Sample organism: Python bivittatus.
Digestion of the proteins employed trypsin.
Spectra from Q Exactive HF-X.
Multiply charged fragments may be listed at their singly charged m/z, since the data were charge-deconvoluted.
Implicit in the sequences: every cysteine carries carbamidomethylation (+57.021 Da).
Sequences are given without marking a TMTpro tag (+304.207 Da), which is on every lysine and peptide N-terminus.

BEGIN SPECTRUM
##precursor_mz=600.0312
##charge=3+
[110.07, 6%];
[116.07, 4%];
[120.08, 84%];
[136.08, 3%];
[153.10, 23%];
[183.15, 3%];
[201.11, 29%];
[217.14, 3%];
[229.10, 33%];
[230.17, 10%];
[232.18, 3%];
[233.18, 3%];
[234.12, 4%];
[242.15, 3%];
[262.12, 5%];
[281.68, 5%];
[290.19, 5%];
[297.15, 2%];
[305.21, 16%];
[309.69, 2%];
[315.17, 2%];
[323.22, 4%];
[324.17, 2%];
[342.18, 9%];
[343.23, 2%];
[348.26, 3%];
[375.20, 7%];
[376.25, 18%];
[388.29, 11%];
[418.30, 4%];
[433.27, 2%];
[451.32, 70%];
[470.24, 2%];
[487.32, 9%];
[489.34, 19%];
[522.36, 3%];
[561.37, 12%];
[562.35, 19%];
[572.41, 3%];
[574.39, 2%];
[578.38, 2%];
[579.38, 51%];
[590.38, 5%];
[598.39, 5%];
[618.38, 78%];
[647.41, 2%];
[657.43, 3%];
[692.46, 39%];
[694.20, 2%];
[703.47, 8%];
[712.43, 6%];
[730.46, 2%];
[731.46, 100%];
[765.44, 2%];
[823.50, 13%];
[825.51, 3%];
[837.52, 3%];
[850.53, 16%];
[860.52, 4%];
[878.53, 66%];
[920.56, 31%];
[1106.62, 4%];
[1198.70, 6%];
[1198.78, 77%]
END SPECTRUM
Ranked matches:
* ALELFPMLQK: 99%
Elemental formula: C72[13C]14H142N14[15N]4O20S
Calculated mass: 1797.0720 Da
Mass error: -0.1 ppm
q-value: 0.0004
Protein: Glycerol-3-phosphate dehydrogenase (GPD2, A0A9F5IIL3)
Residues: 200-209
Organism: Python bivittatus
Observed mass: 1797.072 Da
Order taken from the database: none
Annotated peaks:
451.32  y1
579.38  y2
290.19  y2(2+)
692.46  y3
823.50  y4
920.56  y5
376.25  b1
489.34  b2
618.38  b3
731.46  b4
878.53  b5
1106.62  b7
561.37  y2-18
562.35  y2-17
281.68  y2-17(2+)
860.52  b5-18
348.26  a1
590.38  a3
703.47  a4
850.53  a5
201.11  internal PM-28
229.10  internal PM
242.15  internal LQ
342.18  internal PML
470.24  internal PMLQ
120.08  immonium F
305.21  cleaved tag